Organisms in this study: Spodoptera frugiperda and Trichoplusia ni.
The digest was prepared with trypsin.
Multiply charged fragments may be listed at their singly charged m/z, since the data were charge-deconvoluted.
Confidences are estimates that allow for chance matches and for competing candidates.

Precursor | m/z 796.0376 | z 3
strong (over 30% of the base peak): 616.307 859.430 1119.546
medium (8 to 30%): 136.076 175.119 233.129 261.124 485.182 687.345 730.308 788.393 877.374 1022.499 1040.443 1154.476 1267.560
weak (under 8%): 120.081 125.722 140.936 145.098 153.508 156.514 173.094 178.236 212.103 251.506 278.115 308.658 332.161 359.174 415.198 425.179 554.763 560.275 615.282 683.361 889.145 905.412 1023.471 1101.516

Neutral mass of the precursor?
2385.091 Da, from (m/z − 1.00728) × 3.

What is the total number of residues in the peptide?
22 residues long.

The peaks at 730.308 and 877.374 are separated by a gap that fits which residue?
It works out to 147.066, which fits phenylalanine (F) (residue mass 147.068).

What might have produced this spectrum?
DPEGPYAFYNIPYATAPTGADR
ID confidence: 0.99
Alternative assignments: nothing close

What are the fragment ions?
* 1119.546 = y11
* 616.307 = y6
* 859.430 = y9
* 1154.476 = b10
* 788.393 = y8
* 233.129 = PY-CO internal
* 877.374 = b8
* 730.308 = b7
* 1022.499 = y10
* 261.124 = PY internal
* 687.345 = y7
* 136.076 = immonium Y
* 1040.443 = b9
* 175.119 = y1
* 1267.560 = b11
* 332.161 = PYA internal
* 560.275 = y11 2+
* 615.282 = PEGPYA internal
* 278.115 = YN internal
* 120.081 = immonium F
* 308.658 = y6 2+
* 145.098 = AT-CO internal
* 173.094 = AT internal

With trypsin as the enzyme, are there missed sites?
No.